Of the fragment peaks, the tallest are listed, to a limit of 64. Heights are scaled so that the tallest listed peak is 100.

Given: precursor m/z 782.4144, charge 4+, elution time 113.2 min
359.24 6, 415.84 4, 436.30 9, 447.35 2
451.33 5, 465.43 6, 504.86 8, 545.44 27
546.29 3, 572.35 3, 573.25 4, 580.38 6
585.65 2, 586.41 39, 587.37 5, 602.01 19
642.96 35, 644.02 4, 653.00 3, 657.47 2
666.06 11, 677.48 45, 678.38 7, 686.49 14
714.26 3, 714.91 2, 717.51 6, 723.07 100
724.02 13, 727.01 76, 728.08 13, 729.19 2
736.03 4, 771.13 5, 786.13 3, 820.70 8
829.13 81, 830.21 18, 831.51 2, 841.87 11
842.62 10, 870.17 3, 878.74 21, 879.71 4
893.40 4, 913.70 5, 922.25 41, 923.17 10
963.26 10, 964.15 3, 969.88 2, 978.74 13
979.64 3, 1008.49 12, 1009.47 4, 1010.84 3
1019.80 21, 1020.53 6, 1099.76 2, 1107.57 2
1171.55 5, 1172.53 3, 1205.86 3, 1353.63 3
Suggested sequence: [TMTpro]-MPC[Carbamidomethyl]AEDYLSVVLNQLC[Carbamidomethyl]VLHEK[TMTpro]
Reliability: 99%
Close rivals: none
Molecular formula: C125[13C]14H226N30[15N]4O40S3 | Calculated monoisotopic mass: 3125.6209 Da | Error: +2.4 ppm | Explained intensity: 74% | Cleavages seen: 16 of 20 | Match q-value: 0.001 | Protein match: Albumin (ALB, P02768) | Protein positions: 470-490 | Observed mass: 3125.628 Da | Order not shown by the fragments: P2-E5, V11-L12
Annotation: y4^2 = 415.84, b1 = 436.30, y1 = 451.33, y5^2 = 465.43, y6^2 = 545.44, y2 = 580.38, y12^3 or b7^2 = 586.41, y7^2 = 602.01, b8^2 = 642.96, y8^2 = 666.06, b9^2 = 686.49, y3 = 717.51, y9^2 = 723.07, b10-H2O^2 = 727.01, b10^2 = 736.03, y11^2 = 829.13, b12^2 = 841.87, y12^2 = 878.74, b5 = 893.40, y13^2 = 922.25, b14^2 = 963.26, y14^2 = 978.74, b6 = 1008.49, b6 isotope = 1009.47, b15^2 = 1019.80, b16^2 = 1099.76, b7 = 1171.55, b7 isotope = 1172.53, b18^2 = 1205.86, b9-H2O = 1353.63

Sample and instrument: The material is from Homo sapiens. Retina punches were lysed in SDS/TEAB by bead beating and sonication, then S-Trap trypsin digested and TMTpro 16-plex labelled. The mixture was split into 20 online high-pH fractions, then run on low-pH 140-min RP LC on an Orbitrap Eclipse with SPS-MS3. Sample details: material: retina (macular punch inferior to fovea); mixed in multiplex: post-mortem interval 12 h and 18 h, 7 donors; fraction: high pH fraction 40% acetonitrile. Enzyme: trypsin. Fragmentation by CID; spectra measured on Orbitrap Eclipse. Fragment tolerance: 0.5 m/z.